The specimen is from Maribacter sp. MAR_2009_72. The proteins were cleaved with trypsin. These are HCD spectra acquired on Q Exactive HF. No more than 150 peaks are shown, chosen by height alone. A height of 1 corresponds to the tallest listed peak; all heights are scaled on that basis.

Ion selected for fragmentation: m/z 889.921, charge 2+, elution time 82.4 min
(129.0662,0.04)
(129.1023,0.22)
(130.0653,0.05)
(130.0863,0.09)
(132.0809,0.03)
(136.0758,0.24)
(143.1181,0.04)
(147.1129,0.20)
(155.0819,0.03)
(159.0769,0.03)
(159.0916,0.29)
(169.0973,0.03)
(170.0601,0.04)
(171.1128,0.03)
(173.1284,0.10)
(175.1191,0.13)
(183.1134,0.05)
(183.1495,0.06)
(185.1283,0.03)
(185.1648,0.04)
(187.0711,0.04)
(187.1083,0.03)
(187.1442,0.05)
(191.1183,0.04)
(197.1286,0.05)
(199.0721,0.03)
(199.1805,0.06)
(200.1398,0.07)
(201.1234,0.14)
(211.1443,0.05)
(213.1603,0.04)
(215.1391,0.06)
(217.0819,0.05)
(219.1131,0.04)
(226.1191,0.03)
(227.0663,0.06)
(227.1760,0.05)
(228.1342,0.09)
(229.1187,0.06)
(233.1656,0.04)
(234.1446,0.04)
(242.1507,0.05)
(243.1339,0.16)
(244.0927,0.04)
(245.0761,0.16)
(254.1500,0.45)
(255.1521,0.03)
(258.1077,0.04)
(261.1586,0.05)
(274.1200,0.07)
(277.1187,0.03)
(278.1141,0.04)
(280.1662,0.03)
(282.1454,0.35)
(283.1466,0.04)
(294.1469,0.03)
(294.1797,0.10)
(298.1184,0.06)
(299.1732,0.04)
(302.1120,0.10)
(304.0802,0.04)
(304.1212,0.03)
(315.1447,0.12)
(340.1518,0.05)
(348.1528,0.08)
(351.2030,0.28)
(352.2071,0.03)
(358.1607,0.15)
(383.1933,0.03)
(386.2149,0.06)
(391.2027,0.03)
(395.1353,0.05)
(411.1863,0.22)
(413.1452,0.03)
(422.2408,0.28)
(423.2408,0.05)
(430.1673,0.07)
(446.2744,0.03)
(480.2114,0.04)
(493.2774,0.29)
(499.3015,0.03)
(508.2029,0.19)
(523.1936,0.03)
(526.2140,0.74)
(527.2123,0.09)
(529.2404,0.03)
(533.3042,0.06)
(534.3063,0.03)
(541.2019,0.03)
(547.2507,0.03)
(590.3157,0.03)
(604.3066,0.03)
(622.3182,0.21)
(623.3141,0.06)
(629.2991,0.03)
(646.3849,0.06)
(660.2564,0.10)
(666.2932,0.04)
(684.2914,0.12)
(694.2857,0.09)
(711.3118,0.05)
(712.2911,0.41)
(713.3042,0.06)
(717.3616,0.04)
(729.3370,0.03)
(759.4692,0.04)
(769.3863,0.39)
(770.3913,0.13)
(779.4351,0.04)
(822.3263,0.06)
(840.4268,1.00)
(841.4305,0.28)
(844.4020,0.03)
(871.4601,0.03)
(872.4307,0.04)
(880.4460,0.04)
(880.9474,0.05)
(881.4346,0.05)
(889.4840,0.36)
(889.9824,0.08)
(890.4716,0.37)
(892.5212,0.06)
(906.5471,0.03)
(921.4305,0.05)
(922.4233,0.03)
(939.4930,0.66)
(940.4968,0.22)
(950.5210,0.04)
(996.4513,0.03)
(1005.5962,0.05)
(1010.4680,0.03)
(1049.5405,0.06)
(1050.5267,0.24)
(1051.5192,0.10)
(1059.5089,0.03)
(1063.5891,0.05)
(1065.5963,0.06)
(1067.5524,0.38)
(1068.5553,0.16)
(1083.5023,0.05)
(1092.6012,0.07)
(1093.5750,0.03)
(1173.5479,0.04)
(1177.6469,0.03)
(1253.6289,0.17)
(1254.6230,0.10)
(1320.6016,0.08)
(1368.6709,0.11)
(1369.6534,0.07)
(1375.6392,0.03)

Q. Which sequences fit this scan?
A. (pyro)-QGIEDWQVAFEAAGFK (confidence 99%)

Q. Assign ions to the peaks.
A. y(8) 840.4268, b(5) 526.2140, y(9) 939.4930, a(3) 254.1500, b(6) 712.2911, y(7) 769.3863, y(10) 1067.5524, b(3) 282.1454, immonium W 159.0916, y(5) 493.2774, y(3) 351.2030, y(4) 422.2408, y(8) M+1 841.4305, y(10)-NH3 1050.5267, y(1)-H2O 129.1023, b(4) 411.1863, y(9) M+1 940.4968, y(6) 622.3182, y(1) 147.1129, b(5)-H2O 508.2029, y(11) 1253.6289, y(10) M+1 1068.5553, internal-IE 243.1339, internal-ED 245.0761, internal-IED 358.1607, y(7) M+1 770.3913, internal-WQ 315.1447, y(12) 1368.6709, y(2) 294.1797, y(11) M+1 1254.6230, internal-DW 302.1120, y(1)-NH3 130.0863, internal-QV 228.1342, b(6)-H2O 694.2857, b(5) M+1 527.2123, internal-AFE 348.1528, internal-QV-CO 200.1398, internal-DW-CO 274.1200, internal-ED-H2O 227.0663, internal-IE-CO 215.1391, y(10)-H2O 1049.5405, internal-IED-H2O 340.1518, internal-ED-CO 217.0819, y(4) M+1 423.2408, internal-AG 129.0662, b(3) M+1 283.1466, internal-AF 219.1131, internal-GI-CO 143.1181, internal-AF-CO 191.1183, internal-QVA 299.1732, a(4) 383.1933, y(6)-H2O 604.3066, internal-DWQV 529.2404, a(3) M+1 255.1521, y(3) M+1 352.2071, b(9) 1010.4680, internal-FE 277.1187, internal-GI 171.1128

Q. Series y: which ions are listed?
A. y1, y2, y3, y4, y5, y6, y7, y8, y9, y10, y11 and y12.

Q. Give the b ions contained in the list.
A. b3, b4, b5, b6 and b9.